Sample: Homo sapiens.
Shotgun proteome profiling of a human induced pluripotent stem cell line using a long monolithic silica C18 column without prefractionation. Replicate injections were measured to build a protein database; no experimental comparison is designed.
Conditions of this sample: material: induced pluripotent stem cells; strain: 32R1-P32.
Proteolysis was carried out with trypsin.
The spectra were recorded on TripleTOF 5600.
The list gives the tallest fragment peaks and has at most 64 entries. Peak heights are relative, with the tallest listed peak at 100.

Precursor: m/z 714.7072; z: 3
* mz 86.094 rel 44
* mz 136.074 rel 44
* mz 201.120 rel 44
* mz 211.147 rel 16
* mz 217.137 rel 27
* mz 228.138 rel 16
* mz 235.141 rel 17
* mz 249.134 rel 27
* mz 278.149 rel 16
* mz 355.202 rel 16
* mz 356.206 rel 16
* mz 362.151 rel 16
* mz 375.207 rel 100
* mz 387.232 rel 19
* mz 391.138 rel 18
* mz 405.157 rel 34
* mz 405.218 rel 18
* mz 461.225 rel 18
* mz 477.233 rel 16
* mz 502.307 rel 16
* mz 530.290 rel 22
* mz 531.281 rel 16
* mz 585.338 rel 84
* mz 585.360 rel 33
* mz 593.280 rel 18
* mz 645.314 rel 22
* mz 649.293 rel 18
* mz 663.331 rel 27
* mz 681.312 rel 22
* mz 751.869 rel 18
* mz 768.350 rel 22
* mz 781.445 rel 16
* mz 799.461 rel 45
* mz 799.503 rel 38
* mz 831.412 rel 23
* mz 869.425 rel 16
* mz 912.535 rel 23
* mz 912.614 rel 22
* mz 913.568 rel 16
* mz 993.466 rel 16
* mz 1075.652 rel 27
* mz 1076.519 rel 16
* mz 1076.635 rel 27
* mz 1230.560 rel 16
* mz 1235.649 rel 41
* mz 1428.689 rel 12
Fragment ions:
86.094  imm L/I
136.074  imm Y
201.120  b2
278.149  y2
375.207  y3
405.157  PFC(cam) internal
530.290  b5-H2O
585.338  y5
645.314  b6-H2O
663.331  b6
781.445  y7-H2O
799.461  y7
912.535  y8
1230.560  b10
1235.649  y10
Interpretation: ISVTFDPFC(cam)YLTLPLPMK [fairly confident]
Mods: carbamidomethylation on C9; Molecular formula: C102H156N20O26S2; Monoisotopic mass: 2141.0941 Da; Precursor mass error: +2.6 ppm; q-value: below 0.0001; From protein: Ubiquitin carboxyl-terminal hydrolase 15 (USP15, Q9Y4E8); Protein positions: 454-471; Observed mass: 2141.100 Da; Residues whose order the peaks leave open: I1-S2, V3-D6, P7-F8, C9-Y10, T12-L13, P14-L15, M17-K18